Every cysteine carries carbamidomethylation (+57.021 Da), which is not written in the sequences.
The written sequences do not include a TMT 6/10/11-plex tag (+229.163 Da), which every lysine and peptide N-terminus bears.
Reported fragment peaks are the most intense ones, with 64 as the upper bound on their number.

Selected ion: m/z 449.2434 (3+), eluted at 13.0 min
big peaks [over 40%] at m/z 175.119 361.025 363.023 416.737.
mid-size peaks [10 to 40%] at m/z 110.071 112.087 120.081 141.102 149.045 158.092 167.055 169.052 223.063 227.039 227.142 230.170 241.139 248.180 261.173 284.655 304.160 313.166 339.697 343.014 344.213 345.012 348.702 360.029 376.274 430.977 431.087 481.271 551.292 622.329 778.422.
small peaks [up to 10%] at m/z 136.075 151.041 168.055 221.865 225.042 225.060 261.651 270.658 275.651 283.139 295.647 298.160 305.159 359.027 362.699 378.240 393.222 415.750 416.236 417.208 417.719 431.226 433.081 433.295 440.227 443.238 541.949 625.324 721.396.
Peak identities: 175.12 = y1, 622.33 = y6, 313.17 = b4 2+, 304.16 = b4-H2O 2+, 551.29 = y5, 110.07 = imm(H), 241.14 = b2 2+, 230.17 = cleaved tag, 284.66 = b3 2+, 481.27 = b2, 344.21 = b1, 158.09 = y1-NH3, 778.42 = y8, 112.09 = imm(R-NH3), 120.08 = imm(F), 625.32 = b4, 275.65 = b3-H2O 2+, 362.70 = b5 2+, 443.24 = precursor-H2O 3+, 305.16 = y2-NH3, 393.22 = y3, 721.40 = y7
First choice: NHSGVAGTAFR
Posterior probability: 99%
Mods: only the fixed ones
Monoisotopic mass: 1344.7101 Da
Mass error: -1.3 ppm
Bond coverage: 8 of 10
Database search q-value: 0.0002
Neutral mass: 1344.708 Da
Order not shown by the fragments: G7-T8, A9-F10

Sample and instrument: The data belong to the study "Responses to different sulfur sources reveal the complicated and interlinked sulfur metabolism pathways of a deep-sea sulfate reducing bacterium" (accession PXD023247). The sample material stems from Oceanidesulfovibrio marinus. Sample details: run type: fraction series; strain: CS1; material: cells. Enzyme: trypsin. The mass spectrometer used was Q Exactive Plus, with HCD as the fragmentation method.